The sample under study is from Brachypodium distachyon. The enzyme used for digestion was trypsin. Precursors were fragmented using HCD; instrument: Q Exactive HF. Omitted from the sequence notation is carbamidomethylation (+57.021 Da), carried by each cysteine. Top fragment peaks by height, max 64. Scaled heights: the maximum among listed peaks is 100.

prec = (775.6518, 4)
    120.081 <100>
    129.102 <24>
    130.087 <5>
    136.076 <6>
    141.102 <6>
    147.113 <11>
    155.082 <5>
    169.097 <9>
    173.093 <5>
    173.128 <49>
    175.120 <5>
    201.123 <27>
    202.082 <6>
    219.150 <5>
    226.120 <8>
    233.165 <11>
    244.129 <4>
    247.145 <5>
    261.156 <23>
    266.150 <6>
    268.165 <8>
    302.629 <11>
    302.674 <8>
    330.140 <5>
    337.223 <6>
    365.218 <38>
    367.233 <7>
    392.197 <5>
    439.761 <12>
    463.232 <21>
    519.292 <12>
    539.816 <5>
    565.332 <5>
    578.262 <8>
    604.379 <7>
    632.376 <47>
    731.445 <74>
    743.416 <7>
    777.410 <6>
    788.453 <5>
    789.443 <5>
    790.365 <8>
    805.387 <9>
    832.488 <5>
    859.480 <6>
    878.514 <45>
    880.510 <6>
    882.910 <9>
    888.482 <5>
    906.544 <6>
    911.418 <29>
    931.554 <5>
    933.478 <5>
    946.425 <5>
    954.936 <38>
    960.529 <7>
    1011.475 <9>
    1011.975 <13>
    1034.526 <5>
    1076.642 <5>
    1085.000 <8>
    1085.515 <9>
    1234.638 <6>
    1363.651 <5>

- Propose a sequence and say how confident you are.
  TVPPAVPGIVFLSGGQSEEEATKNLDAMNK - near certain

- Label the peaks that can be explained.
  120.08 is Imm-F; 173.13 is a2; 365.22 is internal-VPPA; 954.94 is y18^2+; 911.42 is y17^2+; 201.12 is b2; 129.10 is y1-H2O; 261.16 is y2; 463.23 is y4; 1011.98 is y19^2+ isotope; 519.29 is internal-PPAVPG; 147.11 is y1; 169.10 is internal-PA; 805.39 is y7; 882.91 is y16^2+; 1011.48 is y19^2+; 268.17 is internal-PAV; 578.26 is y5; 1085.00 is y20^2+; 790.37 is y14^2+; 367.23 is internal-VPGI; 202.08 is internal-SGG; 141.10 is internal-PA-CO; 266.15 is internal-PPA; 946.43 is y18-NH3^2+; 1363.65 is y12; 130.09 is y1-NH3; 565.33 is b6; 933.48 is y8; 1034.53 is y9; 931.55 is b10; 247.15 is internal-VF; 330.14 is internal-SGGQ; 392.20 is y3; 219.15 is internal-VF-CO; 832.49 is b9; 173.09 is internal-AT; 155.08 is internal-PG; 244.13 is y2-NH3